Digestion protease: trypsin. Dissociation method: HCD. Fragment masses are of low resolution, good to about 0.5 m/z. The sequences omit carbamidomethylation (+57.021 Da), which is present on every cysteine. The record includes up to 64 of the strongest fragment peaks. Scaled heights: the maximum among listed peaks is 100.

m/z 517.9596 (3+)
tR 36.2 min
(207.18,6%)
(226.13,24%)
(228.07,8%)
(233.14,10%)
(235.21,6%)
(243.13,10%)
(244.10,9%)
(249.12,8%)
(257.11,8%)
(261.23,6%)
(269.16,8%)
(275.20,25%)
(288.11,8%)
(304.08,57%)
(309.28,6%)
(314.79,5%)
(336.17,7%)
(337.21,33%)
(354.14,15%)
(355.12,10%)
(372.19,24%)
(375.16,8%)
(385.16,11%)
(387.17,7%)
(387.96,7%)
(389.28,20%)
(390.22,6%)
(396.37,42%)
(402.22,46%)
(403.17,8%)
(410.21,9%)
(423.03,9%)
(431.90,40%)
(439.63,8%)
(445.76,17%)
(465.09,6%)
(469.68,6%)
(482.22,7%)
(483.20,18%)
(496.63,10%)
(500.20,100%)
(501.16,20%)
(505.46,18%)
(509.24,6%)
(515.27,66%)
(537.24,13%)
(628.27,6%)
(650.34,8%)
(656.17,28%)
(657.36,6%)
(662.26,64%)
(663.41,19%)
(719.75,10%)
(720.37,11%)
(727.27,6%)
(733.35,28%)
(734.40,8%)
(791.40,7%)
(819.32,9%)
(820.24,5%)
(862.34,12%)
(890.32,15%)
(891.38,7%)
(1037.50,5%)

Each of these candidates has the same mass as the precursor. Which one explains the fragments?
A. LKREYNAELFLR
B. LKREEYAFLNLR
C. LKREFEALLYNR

It is B, LKREEYAFLNLR. The matched b and y ions number 7 for A, 12 for B and 7 for C.

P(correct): 99%
Interpreted peaks: y4 at 515.27; y5 at 662.26; y3 at 402.22; y6 at 733.35; b5 or y10 2+ at 656.17; y5 M+1 at 663.41; b7 2+ at 445.76; b7 at 890.32; y11 2+ at 720.37; y3-NH3 at 385.16; b6 2+ at 410.21; b6 at 819.32; y2 at 288.11; y3 M+1 at 403.17; y6 M+1 at 734.40; b7 M+1 at 891.38; a5 at 628.27; b4-H2O at 509.24; b8 at 1037.50; b6 M+1 at 820.24